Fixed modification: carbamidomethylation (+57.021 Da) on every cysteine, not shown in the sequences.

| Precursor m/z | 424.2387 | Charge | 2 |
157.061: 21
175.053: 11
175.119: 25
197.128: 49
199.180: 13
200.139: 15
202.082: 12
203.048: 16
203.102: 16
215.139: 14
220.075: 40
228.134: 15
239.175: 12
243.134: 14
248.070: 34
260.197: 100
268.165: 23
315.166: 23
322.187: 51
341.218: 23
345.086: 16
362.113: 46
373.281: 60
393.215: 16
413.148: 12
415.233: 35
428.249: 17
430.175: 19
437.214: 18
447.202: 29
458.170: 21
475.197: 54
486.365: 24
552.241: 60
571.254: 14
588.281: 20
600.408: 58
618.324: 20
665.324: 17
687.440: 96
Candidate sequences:
1) CSNILLK - confident
PTMs: only the fixed ones
Elemental formula: C36H66N10O11S
Calculated monoisotopic mass: 846.4633 Da
Precursor mass error: -0.6 ppm
Bond coverage: 5 of 6
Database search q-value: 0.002
Peptide ends: one end was not made by the enzyme
Order not shown by the fragments: L6-K7
Ions assigned:
260.20	y2
687.44	y6
373.28	y3
600.41	y5
475.20	b4
362.11	b3
220.08	a2
415.23	p-18(2+)
248.07	b2
447.20	a4
486.37	y4
315.17	internal SNI
341.22	internal NIL
458.17	b4-17
588.28	b5
428.25	internal SNIL
345.09	b3-17
228.13	internal NI
200.14	internal NI-28
571.25	b5-17
202.08	internal SN

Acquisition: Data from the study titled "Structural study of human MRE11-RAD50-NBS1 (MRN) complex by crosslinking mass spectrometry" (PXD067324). Organism of origin: Homo sapiens. Sample conditions: material: purified recombinant MRN complex with ATM and DNA; strain: Expi293F (expression host); treatment: BS3 crosslinking with 80 bp dsDNA, ATP and ATM; extract: in-gel trypsin digest. Enzymatic digestion was performed using trypsin. For these measurements the instrument was Orbitrap Exploris 480. Processing: isotope clusters collapsed and converted to charge 1; other peaks left as measured.